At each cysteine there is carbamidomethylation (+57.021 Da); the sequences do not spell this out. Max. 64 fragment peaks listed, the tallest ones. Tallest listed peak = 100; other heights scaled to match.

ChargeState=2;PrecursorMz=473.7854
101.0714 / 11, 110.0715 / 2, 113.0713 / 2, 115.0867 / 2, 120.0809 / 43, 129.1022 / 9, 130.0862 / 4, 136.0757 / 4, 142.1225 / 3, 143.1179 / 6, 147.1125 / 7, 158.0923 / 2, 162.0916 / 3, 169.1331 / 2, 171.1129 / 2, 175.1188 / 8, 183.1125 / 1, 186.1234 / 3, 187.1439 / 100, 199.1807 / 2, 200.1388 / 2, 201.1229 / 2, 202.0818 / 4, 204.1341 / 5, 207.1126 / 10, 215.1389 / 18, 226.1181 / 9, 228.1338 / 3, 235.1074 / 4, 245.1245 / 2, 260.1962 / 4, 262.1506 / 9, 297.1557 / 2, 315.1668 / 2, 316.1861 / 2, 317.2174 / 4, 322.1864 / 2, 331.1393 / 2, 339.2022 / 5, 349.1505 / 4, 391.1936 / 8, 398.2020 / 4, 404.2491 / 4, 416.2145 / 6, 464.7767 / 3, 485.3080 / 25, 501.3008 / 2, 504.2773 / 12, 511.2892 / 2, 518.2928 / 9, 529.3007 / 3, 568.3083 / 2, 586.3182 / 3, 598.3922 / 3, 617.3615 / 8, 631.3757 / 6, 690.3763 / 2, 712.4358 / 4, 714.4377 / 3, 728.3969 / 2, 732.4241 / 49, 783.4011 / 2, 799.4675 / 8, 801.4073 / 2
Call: TITLNSLGK
Posterior probability: 0.90
Alternatives: none in contention
Calculated monoisotopic mass: 945.5495 Da | Share of listed intensity explained: 52% | Cleavages seen: 7 of 8 | Protein match: Aminotransferase class I/classII large domain-containing protein (AXG93_3253s1180, A0A176WRZ8) | Location: 314-322 | Protein's organism: Marchantia polymorpha | Neutral mass: 945.556 Da
Labelled peaks:
- y1, 147.1125
- y2, 204.1341
- y3, 317.2174
- y4, 404.2491
- y5, 518.2928
- y6, 631.3757
- y7, 732.4241
- b2, 215.1389
- b3, 316.1861
- y1-H2O, 129.1022
- y1-NH3, 130.0862
- y2-H2O, 186.1234
- a2, 187.1439
- precursor-H2O++, 464.7767
- internal-LG-CO, 143.1179
- internal-LG, 171.1129
- internal-SL-H2O, 183.1125
- internal-LN-CO, 200.1388
- internal-SL, 201.1229
- internal-NS, 202.0818
- internal-LN, 228.1338
- internal-LNS-H2O, 297.1557
- internal-LNS, 315.1668
Probably mixed in: KTDALGSQLLESR, charge 3, m/z 473.26; its peaks: y1 175.1188, y2 262.1506, y3 391.1936, b4 416.2145, y4 504.2773, b5 529.3007, b6 586.3182, y5 617.3615, b8 801.4073

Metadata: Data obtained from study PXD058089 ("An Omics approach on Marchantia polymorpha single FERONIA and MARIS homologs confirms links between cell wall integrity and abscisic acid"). The sample was prepared from Marchantia polymorpha. Sample conditions: run type: fraction series; material: thallus with rhizoids; pooled conditions: Tak-1, Tak-2, Mpfer-1, Mpmri-1; extract: strong cation exchange fractionation; fraction: SCX fraction 7. The digest was prepared with trypsin. Fragment spectra were generated by HCD and measured on Q Exactive Plus.